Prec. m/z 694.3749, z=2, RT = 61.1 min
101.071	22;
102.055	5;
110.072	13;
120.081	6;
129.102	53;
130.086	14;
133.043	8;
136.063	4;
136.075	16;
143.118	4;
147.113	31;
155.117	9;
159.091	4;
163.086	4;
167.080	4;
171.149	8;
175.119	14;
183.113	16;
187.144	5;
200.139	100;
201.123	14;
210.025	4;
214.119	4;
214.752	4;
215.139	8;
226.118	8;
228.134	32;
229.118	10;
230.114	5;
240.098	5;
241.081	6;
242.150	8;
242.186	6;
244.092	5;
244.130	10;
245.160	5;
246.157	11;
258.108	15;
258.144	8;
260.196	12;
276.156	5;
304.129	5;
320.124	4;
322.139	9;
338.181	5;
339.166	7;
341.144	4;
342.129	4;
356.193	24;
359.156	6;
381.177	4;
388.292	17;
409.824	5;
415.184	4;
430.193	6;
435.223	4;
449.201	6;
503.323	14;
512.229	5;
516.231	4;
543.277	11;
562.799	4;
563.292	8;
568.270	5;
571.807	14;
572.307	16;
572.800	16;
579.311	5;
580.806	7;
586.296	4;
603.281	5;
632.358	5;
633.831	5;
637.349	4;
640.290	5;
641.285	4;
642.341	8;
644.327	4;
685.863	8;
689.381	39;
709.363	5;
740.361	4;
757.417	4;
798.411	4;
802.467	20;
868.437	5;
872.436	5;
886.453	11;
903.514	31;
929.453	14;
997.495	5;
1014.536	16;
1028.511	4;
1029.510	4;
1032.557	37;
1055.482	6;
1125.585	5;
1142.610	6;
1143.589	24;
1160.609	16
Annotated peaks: [(147.113, "y_1 +K"), (260.196, "y_2 +I"), (388.292, "y_3 +K"), (503.323, "y_4 +D"), (632.358, "y_5 +E"), (689.381, "y_6 +G"), (802.467, "y_7 +L"), (903.514, "y_8 +T"), (1032.557, "y_9 +E"), (1160.609, "y_10 +Q"), (580.806, "y_10++"), (637.349, "y_11++ +L"), (228.134, "b_2 +NL"), (356.193, "b_3 +Q"), (129.102, "y_1-H2O"), (130.086, "y_1-NH3"), (242.186, "y_2-H2O"), (1014.536, "y_9-H2O"), (1142.610, "y_10-H2O"), (1143.589, "y_10-NH3"), (571.807, "y_10-H2O++"), (338.181, "b_3-H2O"), (339.166, "b_3-NH3"), (568.270, "b_5-H2O"), (200.139, "a_2"), (685.863, "parent-NH3++"), (187.144, "int(TL-CO)"), (215.139, "int(TL)"), (230.114, "int(QE-CO)"), (240.098, "int(QE-H2O)"), (242.150, "int(LQ)"), (244.130, "int(DK)"), (258.108, "int(QE)"), (341.144, "int(QET-H2O)"), (359.156, "int(QET)"), (415.184, "int(LGED)"), (430.193, "int(GEDK)"), (101.071, "imm. Q"), (102.055, "imm. E"), (572.307, "y_10-H2O++ isotope")]
Best hit: NLQETLGEDKIK [99%]
Modified residues: none | Chemical formula: C59H102N16O22 | Monoisotopic mass: 1386.7355 Da | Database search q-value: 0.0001 | Observed mass: 1386.735 Da | Residues whose order the peaks leave open: none

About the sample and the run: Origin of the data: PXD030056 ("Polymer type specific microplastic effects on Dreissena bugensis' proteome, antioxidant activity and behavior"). Sample: Dreissena rostriformis bugensis. Recorded for this sample: material: digestive gland. Proteins were subjected to digestion with trypsin. Mass spectrometer: Q Exactive HF-X.